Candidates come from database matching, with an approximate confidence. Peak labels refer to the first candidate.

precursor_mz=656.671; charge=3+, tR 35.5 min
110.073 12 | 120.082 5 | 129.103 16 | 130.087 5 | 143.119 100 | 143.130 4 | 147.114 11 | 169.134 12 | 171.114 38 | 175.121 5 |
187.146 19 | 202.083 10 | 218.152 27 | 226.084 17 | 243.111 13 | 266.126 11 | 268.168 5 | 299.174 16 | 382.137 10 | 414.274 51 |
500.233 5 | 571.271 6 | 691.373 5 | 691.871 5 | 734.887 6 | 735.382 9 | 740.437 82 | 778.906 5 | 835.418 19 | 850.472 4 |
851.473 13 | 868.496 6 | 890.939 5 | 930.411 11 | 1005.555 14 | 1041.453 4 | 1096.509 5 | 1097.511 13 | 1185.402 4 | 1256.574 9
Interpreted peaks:
- 143.119: a2
- 740.437: y7
- 414.274: y4
- 171.114: b2
- 218.152: y2
- 835.418: y16^2
- 299.174: b3
- 129.103: y1-18
- 1005.555: y9
- 243.111: QN internal
- 851.473: y8-17
- 110.073: imm H
- 147.114: y1
- 266.126: HQ internal
- 202.083: NS internal
- 735.382: y14^2 M+1
- 868.496: y8
- 734.887: y14^2
- 268.168: PVA internal
- 691.871: y13^2 M+1
- 500.233: SFHQ internal
- 120.082: imm F
- 130.087: y1-17
- 890.939: y17-17^2
- 691.373: y13^2
Peptide matches:
1. GLQNSSAASFHQPTQPVAK (0.99)
Bonds covered: 10 of 18
From protein: Ubiquitin-conjugating enzyme E2 J1 (UBE2J1, Q9Y385)
Protein positions: 228-246
Protein's organism: Homo sapiens
Neutral mass: 1966.991 Da
Residues the ladder does not order: G1-L2, N4-S5, A7-F10, P13-Q15, P16-V17

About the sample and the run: Taxonomy: Homo sapiens. Fragmentation used: HCD.